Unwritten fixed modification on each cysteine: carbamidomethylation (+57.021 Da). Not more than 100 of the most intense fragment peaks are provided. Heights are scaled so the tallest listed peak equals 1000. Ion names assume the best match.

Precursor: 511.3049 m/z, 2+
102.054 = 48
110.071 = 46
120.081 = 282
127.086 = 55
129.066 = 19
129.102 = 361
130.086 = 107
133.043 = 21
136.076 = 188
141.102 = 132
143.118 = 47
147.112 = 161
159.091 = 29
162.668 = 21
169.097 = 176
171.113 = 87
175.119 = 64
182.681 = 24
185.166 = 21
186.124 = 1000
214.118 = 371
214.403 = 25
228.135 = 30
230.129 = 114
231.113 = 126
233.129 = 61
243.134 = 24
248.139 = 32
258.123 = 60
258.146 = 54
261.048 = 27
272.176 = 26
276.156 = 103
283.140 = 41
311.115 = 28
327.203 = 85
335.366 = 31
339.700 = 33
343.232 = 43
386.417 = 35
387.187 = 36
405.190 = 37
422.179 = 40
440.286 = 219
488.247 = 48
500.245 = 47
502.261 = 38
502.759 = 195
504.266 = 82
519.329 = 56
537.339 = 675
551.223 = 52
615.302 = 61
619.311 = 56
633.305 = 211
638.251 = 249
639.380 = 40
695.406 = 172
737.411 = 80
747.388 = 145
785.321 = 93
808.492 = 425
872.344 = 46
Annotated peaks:
147.112 → y_1
343.232 → y_3
440.286 → y_4
537.339 → y_5
695.406 → y_7
808.492 → y_8
214.118 → b_2
327.203 → b_3
129.102 → y_1-H2O
130.086 → y_1-NH3
186.124 → a_2
143.118 → internal LG-CO
171.113 → internal LG
What it could be:
#1 NVLGTPPPVK (0.99)
Theoretical neutral mass: 1020.5968 Da | Mass error: -1.5 ppm | Backbone bonds with an ion: 6 of 9 | Protein: GH13213p (Rsph3, Q9VRY7) | Protein positions: 377-386 | Residues the ladder does not order: N1-V2, G4-T5, P8-V9
Likely also present: VKAPYPSFSECSR (3+), giving y_1 175.119, y_3 422.179, y_4 551.223, y_5 638.251, y_6 785.321

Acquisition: Organism of origin: Drosophila melanogaster. Sperm in LDS buffer with reducing agent, 1D SDS-PAGE, in-gel trypsin digestion; nano C18 EASY-spray column, 120 min acetonitrile gradient; Q Exactive, data-dependent Top 20 MS/MS. Experimental condition: strain: w1118; material: sperm from seminal vesicles; time: 7 days old; medium: cornmeal medium. Protease for the digest: trypsin. Tandem mass spectra were obtained on Q Exactive.